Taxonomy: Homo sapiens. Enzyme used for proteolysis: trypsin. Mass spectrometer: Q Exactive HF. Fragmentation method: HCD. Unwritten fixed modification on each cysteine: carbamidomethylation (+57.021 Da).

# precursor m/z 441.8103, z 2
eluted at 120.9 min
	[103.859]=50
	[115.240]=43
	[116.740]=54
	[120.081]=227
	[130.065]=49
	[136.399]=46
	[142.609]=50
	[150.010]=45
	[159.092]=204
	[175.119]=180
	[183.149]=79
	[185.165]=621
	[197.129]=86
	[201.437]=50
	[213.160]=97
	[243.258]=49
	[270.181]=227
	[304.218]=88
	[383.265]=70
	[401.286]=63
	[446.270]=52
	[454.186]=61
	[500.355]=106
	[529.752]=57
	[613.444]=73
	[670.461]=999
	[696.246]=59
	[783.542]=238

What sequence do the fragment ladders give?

The precursor ion (m/z 441.8103, charge 2+) has a neutral mass of 881.606 Da.

With water plus a proton (19.018) as the starting point, the y ladder from the C-terminus reads:
y1 175.119: +156.101 = R
y3 401.286: +226.167 = a mass that would fit L/I + L/I
y4 500.355: +99.069 = V
y5 613.444: +113.089 = L/I
y6 670.461: +57.017 = G
y7 783.542: +113.081 = L/I
From the final y ion to the full peptide (MH+): 99.07 = V

b series | from N-terminus | start H+ (1.007):
b2 213.160: +212.153 = a gap that fits L/I + V (order open)
b3 270.181: +57.021 = G
b4 383.265: +113.084 = L/I

These singly charged ions give only part of the sequence: VLGLV(226.167 Da)R. L = Leu or Ile.

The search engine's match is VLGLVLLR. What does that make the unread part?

226.167 = LL (calculated 226.168)
The whole peptide comes to 881.606 Da, against 881.606 measured.

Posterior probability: 0.99
Labelled peaks: y_6 670.461, a_2 185.165, y_7 783.542, b_3 270.181, y_1 175.119, y_4 500.355, b_2 213.160, y_5 613.444, b_4 383.265, y_3 401.286